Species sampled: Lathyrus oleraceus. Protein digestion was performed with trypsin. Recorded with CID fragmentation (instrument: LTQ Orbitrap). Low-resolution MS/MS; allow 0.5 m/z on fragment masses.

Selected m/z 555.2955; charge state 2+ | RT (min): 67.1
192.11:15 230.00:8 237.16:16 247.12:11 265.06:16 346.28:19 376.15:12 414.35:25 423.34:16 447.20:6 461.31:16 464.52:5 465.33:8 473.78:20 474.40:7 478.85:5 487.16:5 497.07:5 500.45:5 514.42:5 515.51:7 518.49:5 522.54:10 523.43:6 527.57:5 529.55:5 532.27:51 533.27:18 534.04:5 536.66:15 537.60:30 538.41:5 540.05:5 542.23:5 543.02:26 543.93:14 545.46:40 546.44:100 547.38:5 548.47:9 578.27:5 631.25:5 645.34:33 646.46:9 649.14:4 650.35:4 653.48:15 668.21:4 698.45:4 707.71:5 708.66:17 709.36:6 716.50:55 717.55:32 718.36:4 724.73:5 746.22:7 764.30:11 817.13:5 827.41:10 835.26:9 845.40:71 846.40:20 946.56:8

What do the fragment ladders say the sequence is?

The precursor has m/z 555.2955 and charge 2+, which gives a neutral mass of 1108.576 Da.

Reading the y ions from the C-terminus, with water plus a proton (19.018) as the start:
y 346.28: +327.26 = an unresolved gap
y 461.31: +115.03 = D
y 532.27: +70.96 = A
y 645.34: +113.07 = L/I
y 716.50: +71.16 = A
y 845.40: +128.90 = E
MH+ exceeds the last y ion by 264.18, corresponding to a gap (could be T + Y, in either order)

For the b series, read from the N-terminus and start from a proton (1.007):
b2 265.06: +264.05 = a gap (could be T + Y, in either order)
b 578.27: +313.21 = an unresolved gap
b 649.14: +70.87 = A
b 764.30: +115.16 = D
b 835.26: +70.96 = A
The whole peptide (MH+ - H2O) lies 256.31 above the last b ion, matching tentatively K/Q + K/Q

These steps get as far as [264.05]EALADA[256.31], leaving the gaps open. Each L may be isoleucine.

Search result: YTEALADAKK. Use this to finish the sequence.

YT accounts for the 264.05 gap (calc. 264.111).
KK accounts for the 256.31 gap (calc. 256.190).
The whole peptide comes to 1108.576 Da, against 1108.576 measured.

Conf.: 0.99
Ion assignments:
237.16 a2
247.12 b2-H2O
265.06 b2
346.28 y3
376.15 b3-H2O
414.35 y8-H2O 2+
423.34 y8 2+
447.20 b4-H2O
461.31 y4
532.27 y5
533.27 y5 isotope
546.44 precursor-H2O 2+
578.27 b5
631.25 b6-H2O
645.34 y6
646.46 y6 isotope
649.14 b6
698.45 y7-H2O
716.50 y7
717.55 y7 isotope
746.22 b7-H2O
764.30 b7
827.41 y8-H2O
835.26 b8
845.40 y8
846.40 y8 isotope